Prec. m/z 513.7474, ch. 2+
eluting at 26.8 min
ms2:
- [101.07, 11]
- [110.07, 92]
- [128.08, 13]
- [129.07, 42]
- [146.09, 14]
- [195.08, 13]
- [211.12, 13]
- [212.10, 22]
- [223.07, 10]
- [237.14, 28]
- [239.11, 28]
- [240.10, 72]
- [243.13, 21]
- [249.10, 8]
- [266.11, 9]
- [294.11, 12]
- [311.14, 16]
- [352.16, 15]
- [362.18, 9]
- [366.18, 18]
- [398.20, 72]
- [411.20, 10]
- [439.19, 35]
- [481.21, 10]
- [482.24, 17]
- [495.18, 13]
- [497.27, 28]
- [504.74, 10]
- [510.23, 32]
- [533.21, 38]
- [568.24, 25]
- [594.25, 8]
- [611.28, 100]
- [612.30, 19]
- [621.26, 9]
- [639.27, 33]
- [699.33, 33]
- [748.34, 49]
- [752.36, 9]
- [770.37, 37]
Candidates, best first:
- QQASDVHEL | 99%
Modified residues: none
Monoisotopic mass: 1025.4778 Da
Explained intensity: 67%
Protein match: GRIP and coiled-coil domain-containing protein 2 (GCC2, Q8IWJ2)
Residues: 511-519
Organism: Homo sapiens
Residues whose order the peaks leave open: H7-L9
Peak labels:
398.20: y(3)
497.27: y(4)
612.30: y(5)
699.33: y(6)
770.37: y(7)
243.13: y(2)-H2O
752.36: y(7)-H2O
239.11: b(2)-H2O
240.10: b(2)-NH3
311.14: b(3)-NH3
611.28: b(6)-H2O
748.34: b(7)-H2O
439.19: b(8)-H2O^2
101.07: a(1)
504.74: prec-H2O^2
237.14: int. VH
352.16: int. DVH
366.18: int. VHE
481.21: int. DVHE
110.07: immonium H

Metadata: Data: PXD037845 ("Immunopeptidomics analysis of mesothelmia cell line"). The sample originates from Homo sapiens. The spectra come from peptides that were not subjected to protease digestion. The instrument was Orbitrap Fusion.